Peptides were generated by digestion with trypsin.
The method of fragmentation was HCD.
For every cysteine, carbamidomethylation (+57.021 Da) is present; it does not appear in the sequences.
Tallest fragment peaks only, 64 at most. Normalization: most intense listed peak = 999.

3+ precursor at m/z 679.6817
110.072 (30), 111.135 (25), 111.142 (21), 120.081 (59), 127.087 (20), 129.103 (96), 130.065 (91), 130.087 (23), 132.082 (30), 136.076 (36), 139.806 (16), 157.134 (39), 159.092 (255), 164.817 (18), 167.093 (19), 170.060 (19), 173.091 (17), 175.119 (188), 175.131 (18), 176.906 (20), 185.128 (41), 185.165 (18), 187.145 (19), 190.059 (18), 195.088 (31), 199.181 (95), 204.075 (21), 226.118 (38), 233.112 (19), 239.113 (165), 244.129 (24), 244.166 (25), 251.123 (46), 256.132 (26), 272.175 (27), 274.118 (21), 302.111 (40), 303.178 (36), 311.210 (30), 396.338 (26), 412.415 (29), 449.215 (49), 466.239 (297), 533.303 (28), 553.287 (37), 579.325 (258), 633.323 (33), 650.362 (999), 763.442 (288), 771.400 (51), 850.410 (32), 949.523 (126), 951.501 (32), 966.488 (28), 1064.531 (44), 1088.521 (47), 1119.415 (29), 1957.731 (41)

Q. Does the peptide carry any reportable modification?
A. Negative.

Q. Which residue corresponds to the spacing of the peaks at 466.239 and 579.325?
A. Gap: 113.086 | Match: leucine or isoleucine (L/I) | Residue mass: 113.084

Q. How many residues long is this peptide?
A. Residues: 16.

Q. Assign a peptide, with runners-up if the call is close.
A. THKWFATTDWIAIYQR [very high]

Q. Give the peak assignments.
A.
imm. H	110.072
imm. F	120.081
imm. Y	136.076
internal-IA-CO	157.134
imm. W	159.092
internal-AT	173.091
y1	175.119
internal-IA	185.128
b2	239.113
internal-DW-CO	274.118
internal-DW	302.111
y2	303.178
y3-NH3	449.215
y3	466.239
b4	553.287
y4	579.325
y5	650.362
y6	763.442
b6	771.400
y7	949.523
y8	1064.531
b9	1088.521

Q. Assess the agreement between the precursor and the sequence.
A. Theoretical m/z = 679.6829, thus error = -1.7 ppm.

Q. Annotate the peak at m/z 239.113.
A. The signal at m/z 239.113 is annotated b2: the first 2 residues (TH), charge 1+.

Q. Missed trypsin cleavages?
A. 1 missed: after K3.

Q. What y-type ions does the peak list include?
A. y1, y2, y3, y4, y5, y6, y7 and y8.